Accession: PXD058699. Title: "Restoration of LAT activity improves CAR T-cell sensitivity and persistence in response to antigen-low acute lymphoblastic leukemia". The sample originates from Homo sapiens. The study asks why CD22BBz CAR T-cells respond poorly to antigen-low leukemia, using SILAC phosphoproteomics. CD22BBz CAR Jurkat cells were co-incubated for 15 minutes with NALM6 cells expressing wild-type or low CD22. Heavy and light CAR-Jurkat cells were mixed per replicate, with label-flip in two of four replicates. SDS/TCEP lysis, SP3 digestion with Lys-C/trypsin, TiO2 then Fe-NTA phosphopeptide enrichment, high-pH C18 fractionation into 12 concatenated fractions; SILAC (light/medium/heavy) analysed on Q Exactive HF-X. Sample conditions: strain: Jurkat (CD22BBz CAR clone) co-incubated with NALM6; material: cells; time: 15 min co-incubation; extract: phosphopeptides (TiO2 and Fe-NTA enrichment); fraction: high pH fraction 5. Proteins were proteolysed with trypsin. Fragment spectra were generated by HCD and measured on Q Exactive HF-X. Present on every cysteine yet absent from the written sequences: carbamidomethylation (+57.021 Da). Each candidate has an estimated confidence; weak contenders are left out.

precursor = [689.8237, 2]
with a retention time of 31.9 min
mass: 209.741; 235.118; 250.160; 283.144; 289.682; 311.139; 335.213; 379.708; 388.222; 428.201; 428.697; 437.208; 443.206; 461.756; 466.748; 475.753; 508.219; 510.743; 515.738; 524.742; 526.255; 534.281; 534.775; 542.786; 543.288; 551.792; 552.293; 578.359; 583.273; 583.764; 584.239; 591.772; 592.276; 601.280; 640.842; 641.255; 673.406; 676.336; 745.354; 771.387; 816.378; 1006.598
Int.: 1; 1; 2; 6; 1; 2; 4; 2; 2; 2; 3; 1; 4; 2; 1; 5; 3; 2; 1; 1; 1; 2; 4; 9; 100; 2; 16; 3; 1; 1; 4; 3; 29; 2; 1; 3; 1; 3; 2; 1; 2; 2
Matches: {"NCPHVVVGT[Phospho]PGR[Label:13C(6)]": "55%"}
Precursor neutral mass: 1377.633 Da
Annotation: 335.213 = y3, 640.842 = precursor-H3PO4++, 673.406 = y7-H3PO4, 771.387 = y7, 1006.598 = y10-H3PO4